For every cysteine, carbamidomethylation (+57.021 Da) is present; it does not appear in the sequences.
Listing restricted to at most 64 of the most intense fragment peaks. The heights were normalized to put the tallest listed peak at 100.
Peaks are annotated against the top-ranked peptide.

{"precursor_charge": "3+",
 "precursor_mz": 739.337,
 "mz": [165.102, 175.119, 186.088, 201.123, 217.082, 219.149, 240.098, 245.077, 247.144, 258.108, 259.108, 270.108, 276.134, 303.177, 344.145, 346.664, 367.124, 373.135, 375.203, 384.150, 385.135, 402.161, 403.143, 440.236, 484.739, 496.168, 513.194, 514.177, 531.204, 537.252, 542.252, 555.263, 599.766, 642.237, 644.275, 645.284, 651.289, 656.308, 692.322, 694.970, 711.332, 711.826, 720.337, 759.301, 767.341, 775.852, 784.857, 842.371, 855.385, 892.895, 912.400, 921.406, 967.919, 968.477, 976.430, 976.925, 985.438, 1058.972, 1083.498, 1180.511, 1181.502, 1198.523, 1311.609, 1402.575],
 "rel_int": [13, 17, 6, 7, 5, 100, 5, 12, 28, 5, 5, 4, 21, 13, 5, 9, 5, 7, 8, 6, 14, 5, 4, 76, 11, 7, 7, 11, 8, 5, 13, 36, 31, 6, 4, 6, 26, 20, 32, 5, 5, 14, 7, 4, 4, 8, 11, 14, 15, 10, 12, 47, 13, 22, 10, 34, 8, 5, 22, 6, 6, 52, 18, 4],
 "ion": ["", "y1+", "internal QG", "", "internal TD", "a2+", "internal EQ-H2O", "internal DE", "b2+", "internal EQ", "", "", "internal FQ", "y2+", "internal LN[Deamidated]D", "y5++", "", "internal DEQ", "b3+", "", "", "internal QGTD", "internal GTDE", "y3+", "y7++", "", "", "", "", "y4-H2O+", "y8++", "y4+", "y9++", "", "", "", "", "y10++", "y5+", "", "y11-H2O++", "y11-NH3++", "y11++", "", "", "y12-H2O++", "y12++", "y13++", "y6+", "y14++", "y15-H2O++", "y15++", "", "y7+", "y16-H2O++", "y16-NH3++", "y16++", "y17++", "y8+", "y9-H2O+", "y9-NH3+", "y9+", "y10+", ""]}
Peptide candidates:
1. VFQGTDEQLN[Deamidated]DLYHN[Deamidated]HQR (prob. 99%)
Modifications: deamidation on N10 and deamidation on N15
Molecular formula: C95H138N28O34
Monoisotopic mass: 2214.9930 Da
Intensity explained: 83%
Bonds covered: 17 of 17
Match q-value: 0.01
Protein: DNA repair protein RAD50 (RAD50, Q92878)
Taxon: Homo sapiens
Observed mass: 2214.989 Da

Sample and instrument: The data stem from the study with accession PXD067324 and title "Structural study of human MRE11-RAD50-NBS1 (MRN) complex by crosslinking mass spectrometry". The sample was sourced from Homo sapiens. Crosslinking mass spectrometry of purified recombinant human MRE11-RAD50-NBS1 (MRN) complex bound to DNA in the presence of ATM, to support cryo-EM structural models of DNA end sensing. One crosslinked gel sample was injected twice with two stepped collision energy settings. Conditions of this sample: material: purified recombinant MRN complex with ATM and DNA; strain: Expi293F (expression host); treatment: BS3 crosslinking with 80 bp dsDNA, ATP and ATM; extract: in-gel trypsin digest. The protease here was trypsin. Instrument of acquisition: Orbitrap Exploris 480. The software merged each recognised isotope cluster into one peak at charge 1.